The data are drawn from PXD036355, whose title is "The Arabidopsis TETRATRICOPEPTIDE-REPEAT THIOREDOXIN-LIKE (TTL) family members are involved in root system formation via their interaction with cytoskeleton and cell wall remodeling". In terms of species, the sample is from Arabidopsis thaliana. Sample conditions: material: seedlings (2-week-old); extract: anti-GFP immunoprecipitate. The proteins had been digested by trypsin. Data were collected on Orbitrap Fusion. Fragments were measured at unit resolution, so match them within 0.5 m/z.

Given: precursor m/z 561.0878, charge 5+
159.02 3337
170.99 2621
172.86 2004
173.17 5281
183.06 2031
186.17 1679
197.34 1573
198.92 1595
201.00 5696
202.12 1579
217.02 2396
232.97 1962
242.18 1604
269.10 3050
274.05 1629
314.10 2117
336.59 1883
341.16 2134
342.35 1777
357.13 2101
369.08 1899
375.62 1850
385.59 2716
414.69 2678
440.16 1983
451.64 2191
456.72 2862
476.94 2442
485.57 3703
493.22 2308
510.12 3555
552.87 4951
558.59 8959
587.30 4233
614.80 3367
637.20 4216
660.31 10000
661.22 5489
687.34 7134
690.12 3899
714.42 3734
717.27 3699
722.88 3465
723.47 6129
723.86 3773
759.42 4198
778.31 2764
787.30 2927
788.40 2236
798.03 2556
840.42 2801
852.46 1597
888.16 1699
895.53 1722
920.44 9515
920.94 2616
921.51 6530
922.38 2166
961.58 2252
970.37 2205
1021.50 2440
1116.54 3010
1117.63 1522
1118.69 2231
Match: TNK(cam)QTSPPFGLEAGTVFELKEEGHK
Confidence: toss-up
Also possible: (cam)-TNKQTSPPFGLEAGTVFELKEEGHK (long shot)
The doubt is over which residue is modified.
Neutral mass: 2800.403 Da
Peaks accounted for (top candidate):
y3 341.16
y7 840.42
y9 1116.54
y12^2 687.34
y13^2 722.88
y14^2 787.30
b6 717.27
b11^2 614.80
b10^2 or y9^2 558.59
b21^3 or y14-H2O^2 778.31
y9+i 1117.63